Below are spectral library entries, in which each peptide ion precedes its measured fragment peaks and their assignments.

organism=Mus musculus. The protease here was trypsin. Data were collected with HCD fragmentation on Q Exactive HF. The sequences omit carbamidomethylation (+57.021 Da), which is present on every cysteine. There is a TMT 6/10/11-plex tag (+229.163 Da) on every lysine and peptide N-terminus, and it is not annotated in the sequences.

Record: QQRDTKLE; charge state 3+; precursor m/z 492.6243
[134.077, 23], [148.060, 86] [y1], [155.126, 42], [158.092, 52], [159.092, 25]
[171.077, 26], [173.150, 57], [175.119, 133], [186.153, 48], [188.160, 64]
[213.456, 242], [230.170, 999] [whole tag], [230.177, 69], [247.197, 55], [248.181, 227]
[248.187, 22], [251.114, 58], [261.145, 57] [y2], [268.141, 43], [301.428, 87]
[303.223, 48], [313.244, 47], [330.234, 112] [a1], [330.271, 52], [330.703, 43]
[338.182, 43], [343.220, 43], [358.229, 277] [b1], [375.255, 94], [379.213, 63] [b4^2]
[386.261, 48], [449.946, 41], [454.246, 62], [459.314, 21], [469.262, 43] [b2-17]
[486.288, 145] [b2], [487.272, 67], [503.314, 115], [572.346, 22], [573.852, 21]
[574.341, 61] [DTK internal], [585.854, 50], [596.853, 52], [599.851, 71] [b6-17^2], [618.404, 75] [y3]
[623.852, 22], [625.364, 52] [b3-17], [639.362, 54], [652.363, 46], [659.370, 75]
[659.871, 114], [661.374, 100], [719.452, 90] [y4], [740.390, 149] [b4-17], [834.478, 89] [y5]
[841.437, 22] [b5-17], [858.463, 97] [b5], [875.491, 42], [1149.599, 43], [1150.600, 46]
[1159.605, 38], [1161.609, 115], [1165.628, 63], [1167.621, 178]
Estimated confidence: high

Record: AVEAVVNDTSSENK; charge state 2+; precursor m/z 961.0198
[136.268, 18], [162.259, 20], [173.150, 32], [175.049, 18], [176.160, 42]
[177.130, 20], [181.327, 23], [186.153, 33], [186.291, 21], [188.160, 97]
[229.167, 19], [229.173, 21], [230.164, 38], [230.170, 999] [whole tag], [230.176, 76]
[245.442, 19], [248.181, 420], [248.187, 33], [273.212, 164] [a1], [301.207, 397] [b1]
[301.423, 291], [301.434, 54], [346.199, 27], [361.238, 20], [371.523, 20]
[372.280, 165] [a2], [376.276, 137] [y1], [382.166, 40], [400.276, 256] [b2], [414.156, 29]
[432.166, 33], [444.167, 24], [473.292, 30] [y2-17], [490.318, 141] [y2], [501.323, 80] [a3]
[529.319, 527] [b3], [572.362, 31] [a4], [600.355, 490] [b4], [619.361, 43] [y3], [622.427, 22]
[625.601, 24], [661.326, 21], [671.427, 39] [a5], [675.689, 25], [699.425, 232] [b5]
[706.392, 109] [y4], [725.824, 104], [793.425, 98] [y5], [798.491, 107] [b6], [894.471, 122] [y6]
[958.743, 19], [1027.561, 35] [b8], [1050.069, 20], [1075.882, 25], [1123.542, 40] [y8]
[1147.638, 21], [1222.607, 94] [y9], [1233.934, 23], [1902.938, 28]
Estimated confidence: high

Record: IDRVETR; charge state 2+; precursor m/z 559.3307
[155.126, 55], [157.108, 94] [y1-18], [158.092, 169] [y1-17], [173.150, 76], [175.119, 541] [y1]
[176.160, 71], [230.170, 495] [whole tag], [232.141, 101], [248.181, 67], [255.109, 56]
[258.156, 51] [y2-18], [259.140, 128] [y2-17], [276.167, 999] [y2], [307.695, 82], [315.259, 120] [a1]
[330.693, 93] [y5^2], [331.217, 111], [343.254, 138] [b1], [385.219, 53] [RVE internal], [405.209, 46] [y3]
[407.753, 72], [421.750, 54] [b5^2], [430.286, 121] [a2], [430.756, 105], [458.281, 456] [b2]
[472.275, 50] [b6^2], [475.308, 58], [481.280, 296], [504.278, 192] [y4], [507.301, 53]
[520.309, 58], [529.314, 339], [531.334, 88], [537.317, 74], [538.319, 111]
[541.811, 72], [550.325, 201] [p-18^2], [550.816, 451] [p-17^2], [572.361, 135], [597.356, 224] [b3-17]
[600.347, 93], [614.383, 106] [b3], [618.357, 69], [643.352, 139] [y5-17], [660.379, 97] [y5]
[668.430, 90], [685.456, 46], [696.425, 165] [b4-17], [758.379, 68] [y6-17], [797.471, 68]
[804.425, 56], [807.429, 52], [814.499, 203] [a5], [825.467, 166] [b5-17], [842.494, 174] [b5]
[899.494, 62], [900.495, 88], [903.502, 93], [915.545, 50], [942.502, 76]
[943.497, 93], [945.513, 66], [946.509, 89], [961.553, 89]
Estimated confidence: high

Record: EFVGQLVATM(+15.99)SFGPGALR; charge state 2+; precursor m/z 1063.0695
[120.081, 269] [Imm-F], [133.086, 64], [136.076, 70], [138.055, 52], [155.081, 65] [GP internal]
[158.092, 77] [y1-17], [173.149, 90], [175.119, 418] [y1], [186.153, 74], [188.160, 93]
[212.103, 50] [GPG internal], [226.118, 124] [PGA internal], [230.170, 999] [whole tag], [230.177, 95], [248.181, 700]
[248.187, 61], [287.192, 50], [298.140, 56], [301.427, 137], [331.217, 418] [a1]
[359.212, 776] [b1], [376.275, 185], [453.282, 52], [478.286, 281] [a2], [496.288, 117] [y5-17]
[506.281, 561] [b2], [511.299, 90], [513.314, 66] [y5], [553.309, 140] [y6-17], [560.306, 64]
[570.334, 67] [y6], [577.355, 157] [a3], [591.366, 55], [605.350, 248] [b3], [659.374, 54]
[662.371, 180] [b4], [679.400, 84], [717.405, 99] [y7], [762.437, 162] [a5], [790.430, 393] [b5]
[804.435, 92] [y8], [812.404, 56], [861.458, 247], [875.520, 77] [a6], [887.474, 53] [y9-64]
[903.514, 186] [b6], [974.586, 75] [a7], [1002.583, 126] [b7], [1003.584, 143] [b7 isotope], [1031.571, 143]
[1059.558, 123] [y11-64], [1060.563, 138] [y11-64 isotope], [1074.620, 57], [1158.626, 99] [y12-64], [1159.630, 124] [y12-64 isotope]
[1271.708, 57] [y13-64], [1272.711, 113], [1400.767, 53], [1456.783, 59] [y15-64], [1457.791, 244]
[1556.864, 82], [1703.932, 113], [1904.010, 122], [1905.010, 164]
Estimated confidence: high